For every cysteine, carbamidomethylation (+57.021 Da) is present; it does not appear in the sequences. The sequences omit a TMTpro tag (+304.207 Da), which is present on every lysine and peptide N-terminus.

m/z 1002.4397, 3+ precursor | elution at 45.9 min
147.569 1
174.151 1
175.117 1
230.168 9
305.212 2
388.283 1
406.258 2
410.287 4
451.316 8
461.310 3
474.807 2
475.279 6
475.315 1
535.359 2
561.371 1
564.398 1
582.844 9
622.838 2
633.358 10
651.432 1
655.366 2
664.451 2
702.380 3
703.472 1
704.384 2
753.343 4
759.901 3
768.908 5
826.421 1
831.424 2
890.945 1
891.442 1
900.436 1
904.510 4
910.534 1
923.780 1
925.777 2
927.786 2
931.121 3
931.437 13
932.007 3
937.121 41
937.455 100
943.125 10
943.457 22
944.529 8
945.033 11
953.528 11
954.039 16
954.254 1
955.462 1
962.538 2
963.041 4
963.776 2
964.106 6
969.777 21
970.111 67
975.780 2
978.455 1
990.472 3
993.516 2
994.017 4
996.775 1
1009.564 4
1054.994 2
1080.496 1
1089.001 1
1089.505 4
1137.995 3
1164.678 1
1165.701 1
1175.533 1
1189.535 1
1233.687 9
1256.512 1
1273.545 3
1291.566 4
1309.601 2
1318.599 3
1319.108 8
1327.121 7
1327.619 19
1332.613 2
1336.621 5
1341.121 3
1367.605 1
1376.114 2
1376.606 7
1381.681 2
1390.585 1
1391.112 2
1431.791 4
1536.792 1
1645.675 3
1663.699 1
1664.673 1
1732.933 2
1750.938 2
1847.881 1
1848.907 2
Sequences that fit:
  RGDS(ph)ES(ph)EEDEQDSEEVRLK	0.90
Chemical formula: C103[13C]14H193N29[15N]4O54P2 | Precursor error: -7.5 ppm | Matched intensity: 27% | Backbone bonds with an ion: 12 of 18 | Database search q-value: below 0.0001 | Species: Homo sapiens
Assigned peaks: y1 = 451.316, y2 = 564.398, y4(2+) = 410.287, y5(2+) = 474.807, y7 = 1164.678, y7(2+) = 582.844, y9(2+) = 704.384, y10 = 1536.792, y10(2+) = 768.908, y11(2+) = 826.421, y12(2+) = 890.945, y13(2+) = 955.462, b1 = 461.310, b3 = 633.358, y3-NH3 = 703.472, y10-H2O(2+) = 759.901, y16-H3PO4(2+) = 1137.995, b4-H3PO4 = 702.380, b5-H3PO4 = 831.424, b8-H3PO4 = 1256.512, precursor-H3PO4(3+) = 969.777, precursor-NH3(3+) = 996.775, cleaved tag = 305.212, y12(2+) isotope = 891.442, precursor-H3PO4(3+) isotope = 970.111

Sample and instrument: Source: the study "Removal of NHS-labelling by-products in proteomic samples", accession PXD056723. Species listed for the study: Homo sapiens and Bos taurus. The sample: strain: Expi293; material: cell line tryptic peptides; treatment: pooled quench conditions; extract: phosphopeptide enriched (Zr IMAC); pooled channels: Tris, hydroxylamine, methylamine quench. Digestion: trypsin. Run on Orbitrap Ascend, fragmented with HCD.